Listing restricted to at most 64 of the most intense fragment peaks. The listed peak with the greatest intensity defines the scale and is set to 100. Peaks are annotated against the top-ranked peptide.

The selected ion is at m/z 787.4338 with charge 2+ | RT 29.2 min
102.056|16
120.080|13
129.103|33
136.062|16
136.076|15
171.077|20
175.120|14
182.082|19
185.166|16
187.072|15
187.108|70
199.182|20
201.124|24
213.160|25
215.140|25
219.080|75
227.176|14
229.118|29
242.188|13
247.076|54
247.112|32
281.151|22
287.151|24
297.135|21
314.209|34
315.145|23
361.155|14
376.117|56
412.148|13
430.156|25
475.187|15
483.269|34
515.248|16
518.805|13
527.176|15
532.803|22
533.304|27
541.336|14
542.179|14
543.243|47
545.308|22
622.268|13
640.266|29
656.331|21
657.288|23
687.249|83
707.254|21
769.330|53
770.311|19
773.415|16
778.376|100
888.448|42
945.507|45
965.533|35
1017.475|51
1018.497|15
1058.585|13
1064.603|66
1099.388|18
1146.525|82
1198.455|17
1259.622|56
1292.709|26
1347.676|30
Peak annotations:
* 175.120 = y1
* 945.507 = y9
* 1058.585 = y10
* 1347.676 = y13
* 227.176 = b2
* 314.209 = b3
* 199.182 = a2
* 102.056 = E immonium
Proposed sequence: IISDSIGETAELVAR, uncertain
Measured neutral mass: 1572.853 Da

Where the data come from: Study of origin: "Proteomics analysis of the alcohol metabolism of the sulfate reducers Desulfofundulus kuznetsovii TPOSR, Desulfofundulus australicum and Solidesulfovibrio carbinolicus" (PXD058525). Recorded for this sample: organism: Desulfofundulus kuznetsovii; strain: TPOSR; material: cells; genotype: wild type; treatment: electron donor: butanol; dose: 5 mM; medium: sulfate basal medium with cobalt and vitamin B12; time: mid-exponential phase; setting: 55 °C. The digestion used trypsin. Mass spectrometer: Orbitrap Exploris 480. Fragmentation method: HCD.